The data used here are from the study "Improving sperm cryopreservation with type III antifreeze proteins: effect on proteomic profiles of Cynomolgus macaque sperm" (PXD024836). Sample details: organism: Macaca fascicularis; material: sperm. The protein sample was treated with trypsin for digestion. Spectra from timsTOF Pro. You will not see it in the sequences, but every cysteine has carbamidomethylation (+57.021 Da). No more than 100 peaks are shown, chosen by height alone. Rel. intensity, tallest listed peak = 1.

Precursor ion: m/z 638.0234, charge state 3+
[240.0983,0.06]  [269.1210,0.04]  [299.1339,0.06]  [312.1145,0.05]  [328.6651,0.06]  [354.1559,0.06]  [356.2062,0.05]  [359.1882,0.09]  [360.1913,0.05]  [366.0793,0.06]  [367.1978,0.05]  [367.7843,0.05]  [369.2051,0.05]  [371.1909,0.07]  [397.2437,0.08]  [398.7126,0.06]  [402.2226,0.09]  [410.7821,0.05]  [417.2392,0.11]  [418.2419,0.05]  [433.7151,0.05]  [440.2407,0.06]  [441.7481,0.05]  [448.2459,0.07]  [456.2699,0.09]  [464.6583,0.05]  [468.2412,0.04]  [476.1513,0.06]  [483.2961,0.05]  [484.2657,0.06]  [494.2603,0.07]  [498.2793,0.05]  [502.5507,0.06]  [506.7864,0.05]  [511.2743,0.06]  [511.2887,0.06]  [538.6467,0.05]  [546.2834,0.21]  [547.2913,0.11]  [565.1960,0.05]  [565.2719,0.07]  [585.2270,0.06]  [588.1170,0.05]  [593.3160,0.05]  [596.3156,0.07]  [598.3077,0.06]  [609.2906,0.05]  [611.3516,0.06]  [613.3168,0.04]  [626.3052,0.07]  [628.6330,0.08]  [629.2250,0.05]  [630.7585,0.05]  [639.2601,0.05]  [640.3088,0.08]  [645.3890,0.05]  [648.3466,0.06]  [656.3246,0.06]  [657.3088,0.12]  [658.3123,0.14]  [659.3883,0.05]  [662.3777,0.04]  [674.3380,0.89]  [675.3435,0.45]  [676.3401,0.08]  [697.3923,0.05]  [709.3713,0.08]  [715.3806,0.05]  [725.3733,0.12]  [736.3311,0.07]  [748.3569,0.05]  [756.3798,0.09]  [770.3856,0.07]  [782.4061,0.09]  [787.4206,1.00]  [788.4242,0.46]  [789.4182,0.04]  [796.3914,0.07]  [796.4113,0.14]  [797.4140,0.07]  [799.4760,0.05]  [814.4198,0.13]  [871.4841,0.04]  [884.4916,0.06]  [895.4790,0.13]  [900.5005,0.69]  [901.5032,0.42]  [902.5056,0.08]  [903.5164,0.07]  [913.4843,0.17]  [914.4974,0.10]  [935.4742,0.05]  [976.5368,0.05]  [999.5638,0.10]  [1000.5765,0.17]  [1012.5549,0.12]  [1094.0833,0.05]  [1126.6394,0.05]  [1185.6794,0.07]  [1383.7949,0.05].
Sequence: LGTGLSPTSVVLLQELER (0.50) / LGTGISPTSVVLLQELER (0.50)
Matched peaks (first sequence): y3 417.2392 | y4 546.2834 | y5 674.3380 | y6 787.4206 | y7 900.5005 | y8 999.5638 | y10 1185.6794 | y16(2+) 871.4841 | b9 814.4198 | b10 913.4843 | b11 1012.5549 | y5-H2O 656.3246 | y5-NH3 657.3088 | y5-H2O(2+) 328.6651 | y6-NH3 770.3856 | y7-H2O(2+) 441.7481 | b6-H2O 511.2887 | b8-H2O 709.3713 | b9-H2O 796.4113 | b10-H2O 895.4790 | internal-TGLS 359.1882 | internal-LQE 371.1909 | y3 isotope 418.2419 | y4 isotope 547.2913 | y5 isotope 675.3435 | y6 isotope 788.4242 | b9-H2O isotope 797.4140 | y7 isotope 901.5032 | y7 2nd isotope 902.5056 | y7 3rd isotope 903.5164